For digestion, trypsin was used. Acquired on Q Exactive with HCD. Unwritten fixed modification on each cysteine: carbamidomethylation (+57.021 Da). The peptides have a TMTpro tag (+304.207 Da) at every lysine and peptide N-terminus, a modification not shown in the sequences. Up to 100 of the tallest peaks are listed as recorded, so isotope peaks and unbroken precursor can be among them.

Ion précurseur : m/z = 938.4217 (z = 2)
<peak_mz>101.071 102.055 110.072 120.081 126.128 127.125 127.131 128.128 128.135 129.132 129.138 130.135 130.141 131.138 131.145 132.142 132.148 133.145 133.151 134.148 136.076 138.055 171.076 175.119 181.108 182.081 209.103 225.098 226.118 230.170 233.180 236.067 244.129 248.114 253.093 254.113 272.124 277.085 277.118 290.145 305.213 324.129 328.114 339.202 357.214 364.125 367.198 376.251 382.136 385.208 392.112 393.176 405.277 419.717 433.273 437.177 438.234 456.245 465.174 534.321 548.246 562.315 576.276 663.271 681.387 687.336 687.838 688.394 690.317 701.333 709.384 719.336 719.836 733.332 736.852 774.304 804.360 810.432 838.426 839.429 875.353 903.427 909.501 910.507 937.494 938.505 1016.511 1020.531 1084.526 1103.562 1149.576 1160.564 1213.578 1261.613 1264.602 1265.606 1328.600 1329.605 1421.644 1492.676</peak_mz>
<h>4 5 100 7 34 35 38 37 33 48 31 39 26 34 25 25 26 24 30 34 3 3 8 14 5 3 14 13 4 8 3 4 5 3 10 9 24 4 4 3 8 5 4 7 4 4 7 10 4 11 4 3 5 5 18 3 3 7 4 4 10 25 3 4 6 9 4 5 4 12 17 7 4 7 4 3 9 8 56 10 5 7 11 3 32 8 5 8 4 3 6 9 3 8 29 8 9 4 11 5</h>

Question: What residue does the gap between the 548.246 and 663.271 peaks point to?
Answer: gap=115.025; residue=aspartate (D); residue mass=115.027

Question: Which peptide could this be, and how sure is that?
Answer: QEFEVM(ox)EDHAGTY (0.99)

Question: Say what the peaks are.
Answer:
  101.071 imm(Q)
  102.055 imm(E)
  110.072 imm(H)
  120.081 imm(F)
  126.128 reporter
  127.125 reporter
  127.131 reporter
  128.128 reporter
  128.135 reporter
  129.132 reporter
  129.138 reporter
  130.135 reporter
  130.141 reporter
  131.138 reporter
  131.145 reporter
  132.142 reporter
  132.148 reporter
  133.145 reporter
  133.151 reporter
  134.148 reporter
  136.076 imm(Y)
  182.081 y1
  305.213 cleaved tag
  324.129 int. DHA
  364.125 int. EDH-H2O
  382.136 int. EDH
  392.112 int. M(ox)ED
  393.176 y4-H2O
  405.277 a1
  433.273 b1
  534.321 a2
  548.246 y5
  562.315 b2
  663.271 y6
  681.387 a3
  709.384 b3
  733.332 b9^2
  774.304 y7-H2O
  810.432 a4
  838.426 b4
  839.429 b4 M+1
  875.353 y8-CH4SO
  1020.531 b6-CH4SO
  1084.526 b6
  1149.576 b7-CH4SO
  1213.578 b7
  1264.602 b8-CH4SO
  1265.606 b8-CH4SO M+1
  1328.600 b8
  1329.605 b8 M+1

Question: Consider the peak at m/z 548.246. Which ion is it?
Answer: It is y5 at m/z 548.246: the last 5 residues (HAGTY), charge 1+.